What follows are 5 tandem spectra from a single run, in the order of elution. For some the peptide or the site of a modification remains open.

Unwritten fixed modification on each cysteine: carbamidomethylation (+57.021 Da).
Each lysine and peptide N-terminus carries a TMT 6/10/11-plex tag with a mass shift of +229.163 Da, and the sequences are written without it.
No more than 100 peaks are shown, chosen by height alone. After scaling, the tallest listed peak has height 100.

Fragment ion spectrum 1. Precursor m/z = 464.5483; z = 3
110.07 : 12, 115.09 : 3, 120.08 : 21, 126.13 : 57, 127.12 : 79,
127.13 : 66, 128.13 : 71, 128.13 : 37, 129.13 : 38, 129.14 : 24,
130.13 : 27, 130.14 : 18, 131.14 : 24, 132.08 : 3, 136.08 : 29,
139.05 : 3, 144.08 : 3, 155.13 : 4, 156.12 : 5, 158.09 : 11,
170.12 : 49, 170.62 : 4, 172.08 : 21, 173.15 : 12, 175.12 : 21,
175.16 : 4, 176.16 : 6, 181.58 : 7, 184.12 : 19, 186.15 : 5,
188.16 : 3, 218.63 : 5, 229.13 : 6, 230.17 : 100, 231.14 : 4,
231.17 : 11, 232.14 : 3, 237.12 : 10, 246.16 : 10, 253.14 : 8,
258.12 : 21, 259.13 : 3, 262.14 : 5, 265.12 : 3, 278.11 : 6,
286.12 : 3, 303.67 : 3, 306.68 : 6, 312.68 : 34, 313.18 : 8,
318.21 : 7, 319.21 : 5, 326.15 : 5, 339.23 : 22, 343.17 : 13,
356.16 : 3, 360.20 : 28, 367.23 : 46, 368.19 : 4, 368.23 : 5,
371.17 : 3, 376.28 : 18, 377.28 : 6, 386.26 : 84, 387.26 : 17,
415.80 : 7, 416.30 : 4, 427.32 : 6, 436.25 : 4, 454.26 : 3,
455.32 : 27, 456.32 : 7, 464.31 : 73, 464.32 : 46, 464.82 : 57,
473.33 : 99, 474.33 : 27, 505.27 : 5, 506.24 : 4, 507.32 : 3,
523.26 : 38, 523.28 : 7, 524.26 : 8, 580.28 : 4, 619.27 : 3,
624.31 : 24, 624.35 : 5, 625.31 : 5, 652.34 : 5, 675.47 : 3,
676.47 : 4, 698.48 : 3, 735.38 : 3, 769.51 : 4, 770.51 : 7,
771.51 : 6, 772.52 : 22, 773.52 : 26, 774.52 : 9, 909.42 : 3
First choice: HSS(+79.97)FTYNAR
Probability correct: 95%
Formula: C55[13C]4H88N16[15N]O20P
Intensity explained: 51%
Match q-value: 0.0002
Protein: Serine/threonine protein kinase, putative (PF3D7_1356800, Q8IDD4)
Species: Plasmodium falciparum
Matched peaks:
175.12: y1
246.16: y2
360.20: y3
523.26: y4
624.31: y5
367.23: b1
184.12: b1++
454.26: b2
158.09: y1-NH3
229.13: y2-NH3
343.17: y3-NH3
506.24: y4-NH3
436.25: b2-H2O
218.63: b2-H2O++
523.28: b3-H3PO4
262.14: b3-H3PO4++
339.23: a1
110.07: imm(H)
120.08: imm(F)
136.08: imm(Y)
230.17: intact tag
126.13: tag reporter
127.12: tag reporter
127.13: tag reporter
128.13: tag reporter
128.13: tag reporter
129.13: tag reporter
129.14: tag reporter
130.13: tag reporter
130.14: tag reporter
131.14: tag reporter
231.17: intact tag iso1
368.23: b1 iso1
524.26: y4 iso1
625.31: y5 iso1

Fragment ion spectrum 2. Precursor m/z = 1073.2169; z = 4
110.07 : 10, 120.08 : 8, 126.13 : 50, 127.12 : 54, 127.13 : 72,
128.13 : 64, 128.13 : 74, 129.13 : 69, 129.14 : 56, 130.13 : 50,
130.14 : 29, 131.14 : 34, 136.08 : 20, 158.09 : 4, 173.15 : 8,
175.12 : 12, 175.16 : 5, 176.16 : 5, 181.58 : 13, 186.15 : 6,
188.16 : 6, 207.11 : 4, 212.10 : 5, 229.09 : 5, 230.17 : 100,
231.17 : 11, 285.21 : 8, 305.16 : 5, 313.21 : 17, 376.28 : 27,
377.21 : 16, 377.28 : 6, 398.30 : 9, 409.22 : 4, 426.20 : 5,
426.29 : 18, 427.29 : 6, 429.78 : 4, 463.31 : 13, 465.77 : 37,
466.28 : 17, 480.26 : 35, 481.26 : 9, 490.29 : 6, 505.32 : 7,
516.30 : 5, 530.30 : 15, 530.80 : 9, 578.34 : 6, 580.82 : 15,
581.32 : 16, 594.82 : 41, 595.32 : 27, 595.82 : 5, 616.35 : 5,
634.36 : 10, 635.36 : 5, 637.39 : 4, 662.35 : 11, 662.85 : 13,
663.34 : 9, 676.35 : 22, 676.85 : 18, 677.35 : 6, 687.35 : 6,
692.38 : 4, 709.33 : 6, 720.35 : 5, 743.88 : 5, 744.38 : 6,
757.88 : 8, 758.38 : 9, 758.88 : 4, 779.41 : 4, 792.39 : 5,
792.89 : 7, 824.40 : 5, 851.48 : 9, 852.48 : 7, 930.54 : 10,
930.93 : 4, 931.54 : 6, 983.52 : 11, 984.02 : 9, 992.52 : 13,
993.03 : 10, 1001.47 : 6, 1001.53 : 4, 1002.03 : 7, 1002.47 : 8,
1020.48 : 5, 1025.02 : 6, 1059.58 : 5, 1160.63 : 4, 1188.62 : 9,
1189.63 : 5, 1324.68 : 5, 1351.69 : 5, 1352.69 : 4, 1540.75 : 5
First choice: KNNDEEYYCANNVT(+79.97)ISS(+79.97)DDDKEENDASFR
Probability correct: 30%
Lower-ranked matches: KNNDEEYYCANNVT(+79.97)IS(+79.97)SDDDKEENDASFR (25%); KNNDEEYYCANNVTIS(+79.97)S(+79.97)DDDKEENDASFR (25%)
The fragments leave the site open.
Protein: Small ribosomal subunit assembling AARP2 protein (PF3D7_0106700, Q8I275)
Species: Plasmodium falciparum
Matched peaks (top candidate):
175.12: y1
409.22: y3
480.26: y4
709.33: y6
1324.68: y9
720.35: y10++
930.54: b4
465.77: b4++
1059.58: b5
530.30: b5++
1188.62: b6
594.82: b6++
1351.69: b7
676.35: b7++
757.88: b8++
158.09: y1-NH3
305.16: y2-NH3
1160.63: a6
616.35: int(KEE)
120.08: imm(F)
136.08: imm(Y)
230.17: intact tag
126.13: tag reporter
127.12: tag reporter
127.13: tag reporter
128.13: tag reporter
128.13: tag reporter
129.13: tag reporter
129.14: tag reporter
130.13: tag reporter
130.14: tag reporter
131.14: tag reporter
231.17: intact tag iso1
466.28: b4++ iso1
481.26: y4 iso1
530.80: b5++ iso1
595.32: b6++ iso1
595.82: b6++ iso2
676.85: b7++ iso1
677.35: b7++ iso2
758.38: b8++ iso1
758.88: b8++ iso2
931.54: b4 iso1
1189.63: b6 iso1
1352.69: b7 iso1

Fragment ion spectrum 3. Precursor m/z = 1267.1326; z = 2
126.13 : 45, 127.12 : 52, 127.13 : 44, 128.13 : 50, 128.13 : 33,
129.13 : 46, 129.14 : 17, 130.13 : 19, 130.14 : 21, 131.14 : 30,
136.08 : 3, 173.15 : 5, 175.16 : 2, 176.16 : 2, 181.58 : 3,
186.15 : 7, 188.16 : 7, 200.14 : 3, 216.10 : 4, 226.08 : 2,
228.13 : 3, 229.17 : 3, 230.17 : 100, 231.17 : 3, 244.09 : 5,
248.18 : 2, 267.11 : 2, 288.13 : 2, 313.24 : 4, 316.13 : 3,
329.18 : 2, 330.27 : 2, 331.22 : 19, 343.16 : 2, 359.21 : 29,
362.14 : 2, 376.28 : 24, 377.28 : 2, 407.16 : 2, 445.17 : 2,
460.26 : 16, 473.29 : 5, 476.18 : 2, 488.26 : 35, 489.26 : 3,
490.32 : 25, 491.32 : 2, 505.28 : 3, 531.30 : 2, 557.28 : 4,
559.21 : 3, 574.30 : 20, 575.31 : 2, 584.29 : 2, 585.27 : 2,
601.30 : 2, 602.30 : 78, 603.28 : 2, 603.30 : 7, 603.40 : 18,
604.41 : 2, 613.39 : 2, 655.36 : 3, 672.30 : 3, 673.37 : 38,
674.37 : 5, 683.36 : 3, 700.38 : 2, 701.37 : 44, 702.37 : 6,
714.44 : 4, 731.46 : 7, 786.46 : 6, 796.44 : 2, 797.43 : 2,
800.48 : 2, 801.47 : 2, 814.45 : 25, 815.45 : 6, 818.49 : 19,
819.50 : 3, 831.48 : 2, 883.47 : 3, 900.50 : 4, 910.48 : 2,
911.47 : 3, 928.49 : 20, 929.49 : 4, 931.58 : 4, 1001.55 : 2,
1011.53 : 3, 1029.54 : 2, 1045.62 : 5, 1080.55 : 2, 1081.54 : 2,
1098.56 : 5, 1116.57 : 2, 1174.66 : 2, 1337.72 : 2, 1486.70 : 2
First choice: EENVLNTS(+79.97)YENISQLNK
Probability correct: 95%
Formula: C100[13C]8H176N25[15N]2O40P
Intensity explained: 92%
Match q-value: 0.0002
Protein: Uncharacterized protein (PF3D7_1121100, Q8IIF6)
Species: Plasmodium falciparum
Matched peaks:
376.28: y1
490.32: y2
603.40: y3
731.46: y4
818.49: y5
931.58: y6
1045.62: y7
1174.66: y8
1337.72: y9
359.21: b1
488.26: b2
602.30: b3
701.37: b4
814.45: b5
928.49: b6
1029.54: b7
473.29: y2-NH3
714.44: y4-NH3
800.48: y5-H2O
801.47: y5-NH3
584.29: b3-H2O
585.27: b3-NH3
683.36: b4-H2O
796.44: b5-H2O
797.43: b5-NH3
910.48: b6-H2O
911.47: b6-NH3
1011.53: b7-H2O
1098.56: b8-H3PO4
331.22: a1
460.26: a2
574.30: a3
673.37: a4
786.46: a5
900.50: a6
1001.55: a7
200.14: int(LN-CO)
216.10: int(NT)
226.08: int(EN-H2O)
228.13: int(LN)
244.09: int(EN)
329.18: int(LNT)
343.16: int(ENV)
407.16: int(YEN)
136.08: imm(Y)
230.17: intact tag
126.13: tag reporter
127.12: tag reporter
127.13: tag reporter
128.13: tag reporter
128.13: tag reporter
129.13: tag reporter
129.14: tag reporter
130.13: tag reporter
130.14: tag reporter
131.14: tag reporter
231.17: intact tag iso1
377.28: y1 iso1
489.26: b2 iso1
491.32: y2 iso1
575.31: a3 iso1
603.30: b3 iso1
604.41: y3 iso1
674.37: a4 iso1
702.37: b4 iso1
815.45: b5 iso1
819.50: y5 iso1
929.49: b6 iso1

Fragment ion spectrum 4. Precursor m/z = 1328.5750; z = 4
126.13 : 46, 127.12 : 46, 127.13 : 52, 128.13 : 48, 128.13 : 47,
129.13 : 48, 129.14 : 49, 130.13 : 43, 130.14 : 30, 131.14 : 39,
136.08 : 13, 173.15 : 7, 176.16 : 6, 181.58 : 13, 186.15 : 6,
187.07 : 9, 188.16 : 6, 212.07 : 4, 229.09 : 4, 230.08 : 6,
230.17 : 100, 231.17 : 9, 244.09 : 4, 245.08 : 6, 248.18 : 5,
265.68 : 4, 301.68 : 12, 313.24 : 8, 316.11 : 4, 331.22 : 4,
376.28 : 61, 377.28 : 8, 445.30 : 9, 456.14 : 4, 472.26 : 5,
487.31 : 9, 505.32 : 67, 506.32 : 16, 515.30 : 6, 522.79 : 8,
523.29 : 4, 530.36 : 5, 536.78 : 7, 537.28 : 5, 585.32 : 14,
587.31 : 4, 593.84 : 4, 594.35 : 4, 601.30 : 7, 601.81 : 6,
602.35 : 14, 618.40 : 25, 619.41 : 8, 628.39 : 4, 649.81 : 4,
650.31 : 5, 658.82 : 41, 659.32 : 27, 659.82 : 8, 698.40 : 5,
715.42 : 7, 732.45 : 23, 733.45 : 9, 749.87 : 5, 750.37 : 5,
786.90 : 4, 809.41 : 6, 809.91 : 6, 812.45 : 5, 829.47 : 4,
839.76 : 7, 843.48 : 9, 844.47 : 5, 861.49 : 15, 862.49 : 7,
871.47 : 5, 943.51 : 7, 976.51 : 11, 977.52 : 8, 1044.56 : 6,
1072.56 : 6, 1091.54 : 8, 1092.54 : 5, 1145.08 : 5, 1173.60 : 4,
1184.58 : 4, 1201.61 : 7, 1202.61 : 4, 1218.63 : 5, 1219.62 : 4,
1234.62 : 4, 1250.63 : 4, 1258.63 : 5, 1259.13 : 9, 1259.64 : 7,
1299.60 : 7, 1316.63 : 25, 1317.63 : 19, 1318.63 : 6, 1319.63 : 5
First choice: TRDINNEEDIS(+79.97)FES(+79.97)SKIDEAEGEEYGEDGDNNDDENIEK
Probability correct: 40%
Lower-ranked matches: TRDINNEEDIS(+79.97)FESS(+79.97)KIDEAEGEEYGEDGDNNDDENIEK (35%); TRDINNEEDIS(+79.97)FESSKIDEAEGEEY(+79.97)GEDGDNNDDENIEK (15%)
The fragments leave the site open.
Protein: Uncharacterized protein (PF3D7_1312800, Q8IEJ4)
Species: Plasmodium falciparum
Matched peaks (top candidate):
376.28: y1
505.32: y2
618.40: y3
732.45: y4
861.49: y5
976.51: y6
1091.54: y7
331.22: b1
602.35: b3
301.68: b3++
829.47: b5
472.26: b6++
1072.56: b7
536.78: b7++
1201.61: b8
601.30: b8++
1316.63: b9
658.82: b9++
487.31: y2-H2O
843.48: y5-H2O
585.32: b3-NH3
698.40: b4-NH3
812.45: b5-NH3
1184.58: b8-NH3
1299.60: b9-NH3
649.81: b9-H2O++
650.31: b9-NH3++
749.87: b11-H3PO4++
1044.56: a7
1173.60: a8
187.07: int(EG)
229.09: int(NN)
230.08: int(DN)
244.09: int(NE)
245.08: int(ED)
316.11: int(DEA)
445.30: int(SK)
715.42: int(KIDE)
136.08: imm(Y)
230.17: intact tag
126.13: tag reporter
127.12: tag reporter
127.13: tag reporter
128.13: tag reporter
128.13: tag reporter
129.13: tag reporter
129.14: tag reporter
130.13: tag reporter
130.14: tag reporter
131.14: tag reporter
231.17: intact tag iso1
377.28: y1 iso1
506.32: y2 iso1
537.28: b7++ iso1
601.81: b8++ iso1
619.41: y3 iso1
659.32: b9++ iso1
659.82: b9++ iso2
733.45: y4 iso1
750.37: b11-H3PO4++ iso1
844.47: y5-H2O iso1
862.49: y5 iso1
977.52: y6 iso1
1092.54: y7 iso1
1202.61: b8 iso1
1317.63: b9 iso1
1318.63: b9 iso2
1319.63: b9 iso3

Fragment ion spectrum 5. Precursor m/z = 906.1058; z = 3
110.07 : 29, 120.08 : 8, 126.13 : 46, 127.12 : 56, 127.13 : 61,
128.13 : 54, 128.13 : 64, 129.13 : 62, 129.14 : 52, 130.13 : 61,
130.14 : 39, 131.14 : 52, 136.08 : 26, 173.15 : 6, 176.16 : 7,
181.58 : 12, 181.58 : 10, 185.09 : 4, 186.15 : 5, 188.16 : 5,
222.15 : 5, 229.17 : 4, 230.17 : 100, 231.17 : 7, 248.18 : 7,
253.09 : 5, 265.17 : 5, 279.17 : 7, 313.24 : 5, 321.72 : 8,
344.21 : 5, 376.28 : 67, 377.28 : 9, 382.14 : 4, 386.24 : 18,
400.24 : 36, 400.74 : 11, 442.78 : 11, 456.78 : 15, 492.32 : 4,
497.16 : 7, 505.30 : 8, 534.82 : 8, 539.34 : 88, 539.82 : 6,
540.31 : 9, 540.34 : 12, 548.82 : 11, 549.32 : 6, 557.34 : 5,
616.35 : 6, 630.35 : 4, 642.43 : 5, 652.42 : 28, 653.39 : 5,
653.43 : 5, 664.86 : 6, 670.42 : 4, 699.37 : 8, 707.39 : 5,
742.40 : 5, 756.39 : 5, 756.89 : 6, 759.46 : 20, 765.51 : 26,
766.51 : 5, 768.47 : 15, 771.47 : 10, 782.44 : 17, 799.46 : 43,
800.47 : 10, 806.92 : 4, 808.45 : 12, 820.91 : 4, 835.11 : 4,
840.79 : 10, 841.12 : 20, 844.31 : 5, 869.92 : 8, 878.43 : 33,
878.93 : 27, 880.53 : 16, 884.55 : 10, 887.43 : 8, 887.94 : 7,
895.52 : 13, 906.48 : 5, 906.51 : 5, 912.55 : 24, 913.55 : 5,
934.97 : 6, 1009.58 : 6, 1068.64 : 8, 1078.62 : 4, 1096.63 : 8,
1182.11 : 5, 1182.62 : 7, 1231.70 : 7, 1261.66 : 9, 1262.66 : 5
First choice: GRNIELPSYS(+79.97)S(+79.97)NEDLIYK
Probability correct: 98%
Formula: C108[13C]8H186N26[15N]2O42P2
Intensity explained: 74%
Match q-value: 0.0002
Protein: Uncharacterized protein (PF3D7_0726400, C0H4P4)
Species: Plasmodium falciparum
Matched peaks:
376.28: y1
539.34: y2
652.42: y3
765.51: y4
880.53: y5
222.15: b2++
557.34: b3
279.17: b3++
670.42: b4
799.46: b5
400.24: b5++
912.55: b6
456.78: b6++
505.30: b7++
1096.63: b8
548.82: b8++
630.35: b9++
540.31: b3-NH3
653.39: b4-NH3
782.44: b5-NH3
895.52: b6-NH3
1078.62: b8-H2O
539.82: b8-H2O++
664.86: b10-H3PO4++
642.43: a4
771.47: a5
884.55: a6
1068.64: a8
185.09: int(PS)
136.08: imm(Y)
230.17: intact tag
126.13: tag reporter
127.12: tag reporter
127.13: tag reporter
128.13: tag reporter
128.13: tag reporter
129.13: tag reporter
129.14: tag reporter
130.13: tag reporter
130.14: tag reporter
131.14: tag reporter
231.17: intact tag iso1
377.28: y1 iso1
400.74: b5++ iso1
540.34: y2 iso1
549.32: b8++ iso1
653.43: y3 iso1
766.51: y4 iso1
800.47: b5 iso1
913.55: b6 iso1

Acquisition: This one is from Plasmodium falciparum 3D7. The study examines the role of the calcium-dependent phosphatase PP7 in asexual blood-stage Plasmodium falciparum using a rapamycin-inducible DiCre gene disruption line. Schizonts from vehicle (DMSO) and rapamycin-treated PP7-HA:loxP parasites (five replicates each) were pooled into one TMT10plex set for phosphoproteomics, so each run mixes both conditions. The sample: strain: 3D7 DiCre PP7-HA:loxP; material: schizonts (saponin-lysed parasite pellet); medium: RPMI 1640 with Albumax II in human erythrocytes; extract: SMOAC phosphopeptide enrichment, basic reversed-phase fractionation; tmt channels: vehicle (DMSO) vs rapamycin-induced PP7 disruption, 5 each; fraction: fraction 4. Proteolysis was carried out with trypsin. The instrument was Orbitrap Eclipse, and the fragmentation method was HCD.